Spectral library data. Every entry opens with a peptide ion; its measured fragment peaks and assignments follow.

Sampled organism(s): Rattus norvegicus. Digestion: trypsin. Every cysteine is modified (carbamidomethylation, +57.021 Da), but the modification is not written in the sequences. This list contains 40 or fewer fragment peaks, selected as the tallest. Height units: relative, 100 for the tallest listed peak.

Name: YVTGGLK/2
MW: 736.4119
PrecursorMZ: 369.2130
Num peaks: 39
56.2127 2
56.2141 3
56.2159 4
56.2179 2
70.0658 4
72.0814 21 imm(V)
84.0813 7 imm(K-NH3)
86.0969 14 imm(L/I)
95.0607 3
110.0714 4
119.0492 2
120.0809 2
129.1022 11 y1-H2O
130.0862 7 y1-NH3
136.0756 100 imm(Y)
143.1178 2
147.0441 2
147.1126 12 y1
159.0764 2 internal TG
175.1192 2
200.1451 1
200.1564 3
201.1232 2 internal VT
216.0977 17 internal TGG
235.1439 51 a2
260.1964 5 y2
263.1390 4 b2
301.1866 9
317.2183 6 y3
329.1816 4 internal TGGL
374.2393 10 y4
400.2566 2
431.2621 2
446.2733 3
457.2776 2 y5-H2O
475.2870 52 y5
485.2730 2
556.3473 3 y6-H2O
574.3550 15 y6
Confidence in the match: confident

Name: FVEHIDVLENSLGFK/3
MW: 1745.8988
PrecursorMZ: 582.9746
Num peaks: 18
136.0754 13
147.1129 23 y1
215.1393 13
219.1497 23 a2
351.2025 48 y3
366.1766 21 internal VEH
394.6216 51
513.2473 26 b4
551.3202 26 y5
594.2907 31
665.3606 45 y6
741.3547 100 b6
776.3959 29 y7-H2O
794.4046 50 y7
840.4258 52 b7
907.4890 24 y8
953.4990 17
1578.4905 63
Confidence in the match: confident

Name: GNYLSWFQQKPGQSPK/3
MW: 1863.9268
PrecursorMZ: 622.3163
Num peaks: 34
129.1024 28 y1-H2O
136.0759 49 imm(Y)
144.0768 11 a2
147.1128 15 y1
159.0918 41 imm(W)
172.0719 21 b2
198.8734 33
201.1234 11 internal LS
230.1288 6 y4 2+
240.1342 6
244.1661 22 y2
248.1037 16
258.1241 18
262.1187 11
290.1140 19
292.1297 13
307.1401 47 a3
335.1346 18 b3
393.0741 17
446.2720 16
500.7581 14
580.8080 29
583.3331 14
595.3220 11 y6-H2O
613.3310 100 y6
613.3833 10
673.8470 12
709.3645 11 y12 2+
741.4296 20 y7
869.4833 16 y8
997.5416 11 y9
1160.6030 18
1572.1605 30
1572.4148 13
Confidence in the match: confident